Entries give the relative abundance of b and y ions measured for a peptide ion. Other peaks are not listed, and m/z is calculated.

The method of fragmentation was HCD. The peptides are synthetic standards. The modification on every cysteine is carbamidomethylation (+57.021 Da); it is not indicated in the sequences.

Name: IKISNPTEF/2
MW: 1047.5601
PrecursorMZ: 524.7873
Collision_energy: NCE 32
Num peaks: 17
166.086 100 y1
242.186 24 b2
295.129 12 y2
327.203 8 b6^2+
355.270 10 b3
377.727 3 b7^2+
396.177 6 y3
442.248 2 b8^2+
442.302 6 b4
493.229 50 y4
556.345 40 b5
607.272 9 y5
653.398 4 b6
754.446 26 b7
807.388 2 y7
883.488 26 b8
935.483 10 y8

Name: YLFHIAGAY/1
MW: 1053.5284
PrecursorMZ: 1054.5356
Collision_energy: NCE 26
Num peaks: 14
182.081 1 y1
277.155 2 b2
310.140 1 y3
381.177 1 y4
424.223 1 b3
494.261 3 y5
561.282 72 b4
631.320 27 y6
674.366 100 b5
745.403 59 b6
778.388 14 y7
802.425 26 b7
873.462 67 b8
891.472 4 y8

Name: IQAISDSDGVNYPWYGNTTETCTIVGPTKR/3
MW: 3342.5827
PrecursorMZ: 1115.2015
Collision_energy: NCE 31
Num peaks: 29
175.119 15 y1
242.150 91 b2
303.214 3 y2
313.187 100 b3
426.271 7 b4
501.314 9 y4
558.336 51 y5
657.404 25 y6
770.488 5 y7
817.912 3 y15^2+
871.536 6 y8
899.444 6 y16^2+
992.483 3 y17^2+
1031.567 9 y9
1041.010 26 y18^2+
1100.522 3 b11
1122.541 10 y19^2+
1132.614 11 y10
1179.563 4 y20^2+
1257.608 3 y22^2+
1358.637 2 y24^2+
1362.705 10 y12
1416.151 2 y25^2+
1459.667 3 y26^2+
1463.752 6 y13
1551.727 3 y28^2+
1577.795 3 y14
1634.817 13 y15
1797.880 6 y16

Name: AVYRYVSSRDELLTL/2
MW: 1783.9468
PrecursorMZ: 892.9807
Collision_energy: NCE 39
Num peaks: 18
132.102 15 y1
171.113 51 b2
233.150 65 y2
334.176 9 b3
490.277 41 b4
541.791 12 b9^2+
599.304 100 b10^2+
663.826 89 b11^2+
720.367 26 b12^2+
752.409 47 b6
776.910 23 b13^2+
807.928 8 y13^2+
827.433 24 b14^2+
839.441 23 b7
926.473 14 b8
1033.552 29 y9
1132.621 28 y10
1295.684 62 y11

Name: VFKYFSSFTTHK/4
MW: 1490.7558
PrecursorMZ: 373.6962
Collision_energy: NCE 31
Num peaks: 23
142.589 2 y2^2+
147.113 55 y1
193.113 4 y3^2+
243.637 8 y4^2+
247.144 13 b2
284.172 71 y2
317.171 15 y5^2+
360.687 9 y6^2+
385.219 48 y3
404.203 10 y7^2+
415.880 2 y10^3+
464.903 3 y11^3+
477.738 4 y8^2+
486.267 100 y4
538.302 4 b4
559.269 6 y9^2+
623.317 8 y10^2+
633.336 48 y5
673.332 5 b11^2+
720.367 29 y6
807.400 43 y7
954.468 12 y8
1117.531 4 y9

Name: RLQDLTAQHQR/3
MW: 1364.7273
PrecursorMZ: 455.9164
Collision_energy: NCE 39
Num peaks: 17
175.119 29 y1
220.622 10 y3^2+
257.143 3 b4^2+
270.192 12 b2
303.178 17 y2
320.170 3 y5^2+
364.208 5 b6^2+
370.694 3 y6^2+
398.251 8 b3
440.236 26 y3
513.278 100 b4
568.295 16 y4
626.362 18 b5
639.332 22 y5
727.410 6 b6
740.380 12 y6
798.447 3 b7

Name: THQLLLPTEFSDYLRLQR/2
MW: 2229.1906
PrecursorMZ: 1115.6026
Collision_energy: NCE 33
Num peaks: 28
175.119 46 y1
239.114 96 b2
303.178 7 y2
367.172 100 b3
416.262 15 y3
480.257 92 b4
572.363 4 y4
593.341 97 b5
599.322 2 y9^2+
685.447 4 y5
706.425 71 b6
762.894 16 y12^2+
819.436 11 y13^2+
848.510 76 y6
875.978 9 y14^2+
932.520 6 y15^2+
963.537 3 y7
996.549 21 y16^2+
1033.568 8 b9
1050.569 4 y8
1065.079 11 y17^2+
1180.636 6 b10
1197.637 16 y9
1326.680 2 y10
1382.695 14 b12
1524.781 53 y12
1637.865 11 y13
1750.949 6 y14